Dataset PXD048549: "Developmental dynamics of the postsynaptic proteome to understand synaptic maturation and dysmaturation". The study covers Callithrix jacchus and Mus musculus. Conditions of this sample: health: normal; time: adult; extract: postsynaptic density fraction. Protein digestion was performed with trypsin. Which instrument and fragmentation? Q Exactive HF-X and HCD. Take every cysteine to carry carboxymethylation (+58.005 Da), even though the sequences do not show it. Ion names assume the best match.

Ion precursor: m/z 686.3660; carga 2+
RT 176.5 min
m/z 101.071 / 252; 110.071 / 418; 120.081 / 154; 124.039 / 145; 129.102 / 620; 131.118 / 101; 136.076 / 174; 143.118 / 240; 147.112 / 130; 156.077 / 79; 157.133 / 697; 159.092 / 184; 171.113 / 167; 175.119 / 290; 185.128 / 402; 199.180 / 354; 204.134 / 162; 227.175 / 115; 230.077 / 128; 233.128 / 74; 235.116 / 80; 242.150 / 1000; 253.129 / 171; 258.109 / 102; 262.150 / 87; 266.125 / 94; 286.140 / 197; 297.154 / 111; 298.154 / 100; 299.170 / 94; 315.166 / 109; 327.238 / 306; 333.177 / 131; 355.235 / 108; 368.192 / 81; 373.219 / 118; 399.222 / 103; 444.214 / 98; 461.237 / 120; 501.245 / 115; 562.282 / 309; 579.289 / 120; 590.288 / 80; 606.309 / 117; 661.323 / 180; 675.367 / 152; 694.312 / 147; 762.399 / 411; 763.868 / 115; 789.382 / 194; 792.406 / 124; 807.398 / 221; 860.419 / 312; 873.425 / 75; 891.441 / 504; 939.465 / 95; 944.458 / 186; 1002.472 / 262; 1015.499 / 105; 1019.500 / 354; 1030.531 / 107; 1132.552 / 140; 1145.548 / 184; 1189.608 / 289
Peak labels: 199.180 [a2+], 860.419 [y8+], 175.119 [y1+], 101.071 [imm Q], 789.382 [y7+], 1145.548 [y11+], 661.323 [y6+], 227.175 [b2+], 1030.531 [y10+], 399.222 [b4+], 444.214 [y4-H2O+], 262.150 [y2+], 590.288 [y5+]
Candidate: LLDGLAQAQAESR
Est. probability: 99%
Alternative assignments: none
Modified residues: none
Theoretical neutral mass: 1370.7154 Da
Error: +1.5 ppm
Protein's organism: Callithrix jacchus